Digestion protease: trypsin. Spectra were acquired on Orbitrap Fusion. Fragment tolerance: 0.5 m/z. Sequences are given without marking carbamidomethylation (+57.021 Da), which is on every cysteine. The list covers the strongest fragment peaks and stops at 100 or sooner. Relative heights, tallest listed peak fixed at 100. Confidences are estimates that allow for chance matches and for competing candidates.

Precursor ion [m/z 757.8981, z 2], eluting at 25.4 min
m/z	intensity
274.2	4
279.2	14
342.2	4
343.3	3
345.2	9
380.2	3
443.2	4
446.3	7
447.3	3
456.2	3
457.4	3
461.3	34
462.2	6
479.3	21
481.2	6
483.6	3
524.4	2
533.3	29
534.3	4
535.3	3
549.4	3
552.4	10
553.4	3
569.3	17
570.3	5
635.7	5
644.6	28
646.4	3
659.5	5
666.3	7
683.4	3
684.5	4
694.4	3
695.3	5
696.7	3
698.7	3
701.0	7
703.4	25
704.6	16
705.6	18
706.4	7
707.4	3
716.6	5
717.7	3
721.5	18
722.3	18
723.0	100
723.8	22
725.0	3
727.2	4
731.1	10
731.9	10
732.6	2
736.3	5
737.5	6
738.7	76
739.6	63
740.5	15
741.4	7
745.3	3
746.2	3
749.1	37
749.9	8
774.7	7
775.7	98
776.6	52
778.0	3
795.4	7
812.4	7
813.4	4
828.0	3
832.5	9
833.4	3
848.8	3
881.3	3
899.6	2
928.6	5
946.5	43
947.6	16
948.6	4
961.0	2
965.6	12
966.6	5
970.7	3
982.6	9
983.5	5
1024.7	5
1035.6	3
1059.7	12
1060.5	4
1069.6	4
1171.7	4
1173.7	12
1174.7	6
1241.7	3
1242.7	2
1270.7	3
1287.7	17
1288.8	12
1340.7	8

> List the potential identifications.
NINNINEGLSTAVR
Chance of being right: 0.99

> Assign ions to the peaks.
m/z 274.2: y2
m/z 342.2: b3
m/z 345.2: y3
m/z 446.3: y4
m/z 456.2: b4
m/z 533.3: y5
m/z 534.3: y5 M+1
m/z 552.4: b5-NH3
m/z 553.4: b5-NH3 M+1
m/z 569.3: b5
m/z 570.3: b5 M+1
m/z 644.6: y12++
m/z 646.4: y6
m/z 666.3: b6-NH3
m/z 683.4: b6
m/z 703.4: y7
m/z 749.1: p-H2O++
m/z 795.4: b7-NH3
m/z 812.4: b7
m/z 813.4: b7 M+1
m/z 832.5: y8
m/z 833.4: y8 M+1
m/z 946.5: y9
m/z 947.6: y9 M+1
m/z 982.6: b9
m/z 983.5: b9 M+1
m/z 1059.7: y10
m/z 1060.5: y10 M+1
m/z 1069.6: b10
m/z 1173.7: y11
m/z 1174.7: y11 M+1
m/z 1241.7: b12
m/z 1242.7: b12 M+1
m/z 1270.7: y12-NH3
m/z 1287.7: y12
m/z 1288.8: y12 M+1
m/z 1340.7: b13

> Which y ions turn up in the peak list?
y2, y3, y4, y5, y6, y7, y8, y9, y10, y11 and y12.

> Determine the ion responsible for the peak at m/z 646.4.
m/z 646.4 is due to y6, that is, the last 6 residues (LSTAVR), charge 1+.